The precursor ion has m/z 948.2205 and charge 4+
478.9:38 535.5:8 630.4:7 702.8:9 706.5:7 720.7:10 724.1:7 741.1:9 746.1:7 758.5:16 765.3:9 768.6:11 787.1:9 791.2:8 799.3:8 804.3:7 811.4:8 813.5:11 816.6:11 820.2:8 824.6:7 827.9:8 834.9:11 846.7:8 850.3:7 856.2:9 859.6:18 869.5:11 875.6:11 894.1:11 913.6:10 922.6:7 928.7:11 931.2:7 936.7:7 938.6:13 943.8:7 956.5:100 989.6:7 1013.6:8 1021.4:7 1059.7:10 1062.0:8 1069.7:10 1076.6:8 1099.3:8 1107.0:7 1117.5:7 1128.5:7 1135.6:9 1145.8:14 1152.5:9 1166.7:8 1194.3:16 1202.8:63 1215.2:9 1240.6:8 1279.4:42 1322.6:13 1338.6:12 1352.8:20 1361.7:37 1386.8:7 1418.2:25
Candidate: EYQLSDSTKYYLNDLDRIADPGYLPTQQDVLR
Confidence: confident, 99%
Chemical formula: C168H257N43O57 | Backbone bonds with an ion: 8 of 31 | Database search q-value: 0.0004 | Protein match: Guanine nucleotide-binding protein subunit alpha (LOC110076012, A0ABM5FSG1) | Residues: 150-181 | Protein's organism: Pogona vitticeps | Measured neutral mass: 3788.853 Da
Ion assignments: 630.4 -> y5, 758.5 -> y6, 859.6 -> y7, 956.5 -> y8, 478.9 -> y8++, 1069.7 -> y9, 535.5 -> y9++, 1386.8 -> y12, 787.1 -> y14++, 1202.8 -> b20++, 1418.2 -> b24++, 1135.6 -> b29+++, 938.6 -> y8-H2O, 1279.4 -> b22++ or y22-H2O++

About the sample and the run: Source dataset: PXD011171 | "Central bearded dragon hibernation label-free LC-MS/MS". Species of origin: Pogona vitticeps. The proteins had been digested by trypsin. These spectra were measured on Orbitrap Fusion Lumos. The fragment scans are low resolution (about ±0.5 m/z).